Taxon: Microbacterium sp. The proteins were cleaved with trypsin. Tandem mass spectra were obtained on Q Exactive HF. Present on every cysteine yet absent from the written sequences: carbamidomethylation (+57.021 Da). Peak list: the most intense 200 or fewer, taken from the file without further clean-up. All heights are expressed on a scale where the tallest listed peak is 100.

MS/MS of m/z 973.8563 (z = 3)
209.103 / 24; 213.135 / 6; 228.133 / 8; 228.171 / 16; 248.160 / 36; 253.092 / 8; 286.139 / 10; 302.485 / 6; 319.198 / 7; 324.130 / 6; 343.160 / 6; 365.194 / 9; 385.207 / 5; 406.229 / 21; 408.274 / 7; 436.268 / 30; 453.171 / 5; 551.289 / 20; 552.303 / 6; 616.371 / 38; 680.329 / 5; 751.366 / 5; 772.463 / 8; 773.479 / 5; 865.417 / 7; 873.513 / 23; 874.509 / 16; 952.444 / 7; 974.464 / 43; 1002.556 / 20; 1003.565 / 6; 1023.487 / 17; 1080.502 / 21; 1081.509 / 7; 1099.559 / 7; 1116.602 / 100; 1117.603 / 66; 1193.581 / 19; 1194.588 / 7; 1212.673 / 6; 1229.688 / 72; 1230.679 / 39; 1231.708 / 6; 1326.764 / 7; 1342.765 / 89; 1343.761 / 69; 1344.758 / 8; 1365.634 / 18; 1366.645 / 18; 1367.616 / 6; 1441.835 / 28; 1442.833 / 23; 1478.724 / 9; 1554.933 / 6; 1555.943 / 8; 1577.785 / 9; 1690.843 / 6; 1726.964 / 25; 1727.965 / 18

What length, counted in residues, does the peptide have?
Its length is 28 residues.

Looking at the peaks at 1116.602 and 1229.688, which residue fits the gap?
Subtraction gives 113.086, which matches the residue mass of leucine or isoleucine (L/I) (113.084).

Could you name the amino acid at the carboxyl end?
The residue is lysine (K).

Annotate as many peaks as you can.
248.160 y2; 319.198 y3; 406.229 y4; 616.371 y6; 772.463 y7; 873.513 y8; 1002.556 y9; 1116.602 y10; 1229.688 y11; 1342.765 y12; 1441.835 y13; 1554.933 y14; 1726.964 y16; 228.171 b2; 436.268 b4; 551.289 b5; 680.329 b6; 751.366 b7; 865.417 b8; 952.444 b9; 1023.487 b10; 1080.502 b11; 1193.581 b12; 1365.634 b14; 1478.724 b15; 1577.785 b16; 1690.843 b17; 1099.559 y10-NH3; 1212.673 y11-NH3; 408.274 a4; 209.103 AH internal; 228.133 IN internal; 253.092 HD internal; 286.139 IGD internal; 324.130 AHD internal; 343.160 GIGD internal; 385.207 GDLV internal; 453.171 AHDE internal; 874.509 y8 13C; 1003.565 y9 13C; 1081.509 b11 13C; 1117.603 y10 13C; 1194.588 b12 13C; 1343.761 y12 13C; 1344.758 y12 13C2; 1366.645 b14 13C; 1442.833 y13 13C; 1555.943 y14 13C; 1727.965 y16 13C

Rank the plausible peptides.
VKAHDEANSAGIGDLVLINETRPLSATK
Match confidence: 99%
Other contenders: none

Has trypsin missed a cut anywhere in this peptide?
The peptide has 1, after K2.

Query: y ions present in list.
y2, y3, y4, y6, y7, y8, y9, y10, y11, y12, y13, y14 and y16.

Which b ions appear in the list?
b2, b4, b5, b6, b7, b8, b9, b10, b11, b12, b14, b15, b16 and b17.

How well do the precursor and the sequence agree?
+0.3 ppm, based on a calculated m/z of 973.8560.